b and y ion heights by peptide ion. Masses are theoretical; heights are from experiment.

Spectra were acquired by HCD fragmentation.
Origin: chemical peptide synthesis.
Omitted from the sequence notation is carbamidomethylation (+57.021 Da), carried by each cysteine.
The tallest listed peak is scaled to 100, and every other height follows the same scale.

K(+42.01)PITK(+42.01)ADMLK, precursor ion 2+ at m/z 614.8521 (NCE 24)
147.113	25	y1
260.197	12	y2
268.166	34	b2
381.250	67	b3
391.237	29	y3
419.737	9	b7^2
424.731	1	y7^2
481.273	19	y8^2
482.297	10	b4
485.257	3	b8^2
506.264	9	y4
529.799	100	y9^2
577.301	16	y5
652.403	8	b5
723.440	7	b6
747.407	25	y6
838.467	32	b7
848.455	82	y7
961.539	65	y8
969.507	20	b8
1058.591	81	y9
1082.591	17	b9

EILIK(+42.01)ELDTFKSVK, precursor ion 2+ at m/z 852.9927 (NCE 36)
147.113	16	y1
243.134	100	b2
246.181	4	y2
333.213	17	y3
356.218	39	b3
461.308	19	y4
469.302	2	b4
608.377	12	y5
618.845	9	y10^2
639.408	3	b5
675.387	4	y11^2
709.424	23	y6
824.451	17	y7
937.535	24	y8
1066.578	34	y9
1236.683	42	y10
1349.767	12	y11
1462.852	3	y12

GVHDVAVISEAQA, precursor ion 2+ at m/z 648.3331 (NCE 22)
157.097	4	b2
218.114	73	y2
289.151	28	y3
396.224	10	b8^2
409.183	4	b4
418.193	7	y4
439.740	8	b9^2
504.261	58	b10^2
505.225	36	y5
508.251	11	b5
539.780	100	b11^2
579.289	21	b6
603.809	57	b12^2
618.309	28	y6
678.357	81	b7
717.378	4	y7
791.441	97	b8
878.473	26	b9
1007.516	28	b10
1078.553	72	b11

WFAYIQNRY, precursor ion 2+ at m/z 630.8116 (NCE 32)
334.155	30	b2
338.182	3	y2
405.192	19	b3
452.225	9	y3
580.284	29	y4
693.368	36	y5
856.431	45	y6
927.468	100	y7
1074.537	35	y8

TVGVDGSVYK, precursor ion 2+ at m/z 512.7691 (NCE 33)
147.113	22	y1
201.123	35	b2
258.145	15	b3
310.176	35	y2
409.245	12	y3
496.277	5	y4
553.298	26	y5
668.325	25	y6
767.393	7	y7
824.415	100	y8
923.483	2	y9

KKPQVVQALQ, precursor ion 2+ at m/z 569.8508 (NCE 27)
147.076	100	y1
257.197	17	b2
260.160	31	y2
331.198	6	y3
404.756	2	b7^2
440.274	29	b8^2
459.256	9	y4
482.309	4	b4
496.816	45	b9^2
558.325	6	y5
581.377	13	b5
680.445	18	b6
808.504	17	b7
879.541	46	b8
882.504	22	y8
992.625	97	b9
1010.599	3	y9

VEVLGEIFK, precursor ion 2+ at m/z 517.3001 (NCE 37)
147.113	12	y1
229.118	100	b2
294.181	45	y2
328.187	9	b3
353.710	1	y6^2
407.265	19	y3
536.308	4	y4
593.329	41	y5
706.413	37	y6
805.482	36	y7
934.524	11	y8

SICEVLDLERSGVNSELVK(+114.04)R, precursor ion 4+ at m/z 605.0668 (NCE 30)
175.119	18	y1
201.123	63	b2
258.666	7	y3^2
315.208	16	y4^2
361.154	28	b3
417.257	45	y2
423.246	6	y6^2
480.267	5	y7^2
490.197	14	b4
516.325	85	y3
589.265	11	b5
608.306	2	b10^2
610.334	4	y15^3
629.409	92	y4
679.879	12	y11^2
702.349	6	b6
729.867	9	b13^2
739.715	23	y18^3
744.400	24	y12^2
758.452	21	y5
786.888	8	b14^2
800.942	37	y13^2
817.376	4	b7
830.404	5	b15^2
845.484	19	y6
858.455	91	y14^2
914.997	100	y15^2
959.527	12	y7
964.532	71	y16^2
1029.053	8	y17^2

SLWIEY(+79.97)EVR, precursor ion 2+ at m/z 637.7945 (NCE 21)
175.119	4	y1
201.123	13	b2
274.187	3	y2
387.203	31	b3
403.230	2	y3
444.697	1	y6^2
500.287	10	b4
537.736	100	y7^2
594.278	2	y8^2
629.329	4	b5
646.260	12	y4
775.302	37	y5
888.386	51	y6
1001.402	2	b7
1074.466	21	y7
1100.470	1	b8

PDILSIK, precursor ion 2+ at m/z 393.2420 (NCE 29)
147.113	50	y1
213.087	79	b2
260.197	22	y2
326.171	35	b3
347.229	44	y3
439.255	8	b4
460.313	36	y4
526.287	13	b5
573.397	42	y5
688.424	100	y6

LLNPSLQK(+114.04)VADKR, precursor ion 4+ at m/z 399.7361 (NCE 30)
175.119	27	y1
227.175	25	b2
245.143	3	y4^2
294.677	4	y5^2
303.214	100	y2
341.218	37	b3
415.746	19	y6^2
418.241	15	y3
419.242	32	y10^3
438.271	5	b4
479.775	17	y7^2
489.278	39	y4
525.303	8	b5
536.317	29	y8^2
579.833	24	y9^2
588.346	37	y5
628.359	46	y10^2
830.484	15	y6
958.543	5	y7

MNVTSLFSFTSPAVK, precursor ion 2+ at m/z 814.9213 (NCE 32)
147.113	6	y1
246.091	100	b2
246.181	6	y2
317.218	2	y3
345.159	25	b3
414.271	56	y4
446.207	8	b4
501.303	23	y5
533.239	4	b5
602.351	16	y6
646.323	4	b6
749.419	16	y7
793.391	2	b7
836.451	42	y8
983.520	63	y9
1096.604	22	y10
1183.636	37	y11
1284.683	42	y12
1383.752	10	y13
1497.795	2	y14

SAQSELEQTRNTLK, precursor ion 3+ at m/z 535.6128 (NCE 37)
147.113	62	y1
159.076	77	b2
260.197	25	y2
287.135	10	b3
361.245	4	y3
366.722	2	y6^2
430.751	21	y7^2
475.287	4	y4
495.272	42	y8^2
551.814	67	y9^2
616.336	29	y10^2
631.389	10	y5
659.852	100	y11^2
723.881	29	y12^2
732.436	38	y6
759.400	2	y13^2
860.495	54	y7
989.537	56	y8
1102.621	33	y9
1231.664	10	y10
1318.696	8	y11

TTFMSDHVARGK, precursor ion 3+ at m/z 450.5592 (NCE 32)
147.113	5	y1
203.103	24	b2
204.134	2	y2
334.204	37	y6^2
360.235	6	y3
391.717	12	y7^2
431.272	47	y4
435.233	54	y8^2
500.753	90	y9^2
530.341	45	y5
574.287	100	y10^2
624.811	22	y11^2
667.400	40	y6
782.427	14	y7
869.459	55	y8
1000.499	14	y9